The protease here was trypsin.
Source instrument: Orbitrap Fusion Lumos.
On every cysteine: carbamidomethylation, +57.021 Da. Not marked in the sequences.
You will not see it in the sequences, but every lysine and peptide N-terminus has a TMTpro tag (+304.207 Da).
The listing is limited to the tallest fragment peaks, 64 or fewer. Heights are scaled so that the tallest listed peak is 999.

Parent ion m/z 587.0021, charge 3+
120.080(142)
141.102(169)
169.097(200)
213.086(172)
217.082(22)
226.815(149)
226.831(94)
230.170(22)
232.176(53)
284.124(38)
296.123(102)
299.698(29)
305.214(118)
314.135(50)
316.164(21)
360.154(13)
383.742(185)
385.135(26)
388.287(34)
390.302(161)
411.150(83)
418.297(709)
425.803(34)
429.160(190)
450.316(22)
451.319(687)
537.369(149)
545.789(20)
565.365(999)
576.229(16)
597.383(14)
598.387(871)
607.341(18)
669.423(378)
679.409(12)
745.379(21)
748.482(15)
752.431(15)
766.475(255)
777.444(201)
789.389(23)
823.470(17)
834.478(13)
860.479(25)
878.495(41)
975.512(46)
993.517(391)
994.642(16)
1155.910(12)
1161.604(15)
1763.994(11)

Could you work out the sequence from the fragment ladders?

The precursor appears at m/z 587.0021 with charge 3+; its neutral mass is 1757.984 Da.

We read the y series from the C-terminus, starting from water plus a proton (19.018):
y1 451.319: +432.301 = K(+304.21)
y2 598.387: +147.068 = F
y3 669.423: +71.036 = A
y4 766.475: +97.052 = P
Gap between the last y ion and the whole peptide (MH+): 992.52 = a gap, left open

Stepping through the b ions from the N-terminus, beginning from a proton (1.007):
b1 418.297: +417.290 = L/I with the terminal +304.21
b2 565.365: +147.068 = F
b4 777.444: +212.079 = a gap that may be D + P (this step gives no order)
b5 878.495: +101.051 = T
b6 993.517: +115.022 = D
b8 1161.604: +168.087 = a gap that may be A + P (this step gives no order)
What remains between the final b ion and the whole peptide (MH+, less water)? 579.38 = a gap that may be F + K(+304.21) (this step gives no order)

Sequence with mass gaps: LF{212.079}TDPAFK. Leu and Ile weigh the same, so both are written L.

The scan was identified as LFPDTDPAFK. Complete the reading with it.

212.079: PD, 212.080 by calculation
The peptide's calculated mass is 1757.985 Da.

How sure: 0.99
Labelled peaks: F immonium (120.080); internal PA-CO (141.102); internal PA (169.097); internal PD (213.086); internal DT (217.082); internal DPA (284.124); internal PDT-H2O (296.123); y2++ (299.698); whole tag (305.214); internal PDT (314.135); internal PAF (316.164); internal FPD (360.154); y4++ (383.742); a1 (390.302); b1 (418.297); internal PDTD (429.160); y1 (451.319); a2 (537.369); b2 (565.365); y2 (598.387); y3 (669.423); y4 (766.475); b4 (777.444); b5-H2O (860.479); b5 (878.495); b6-H2O (975.512); b6 (993.517); b8 (1161.604)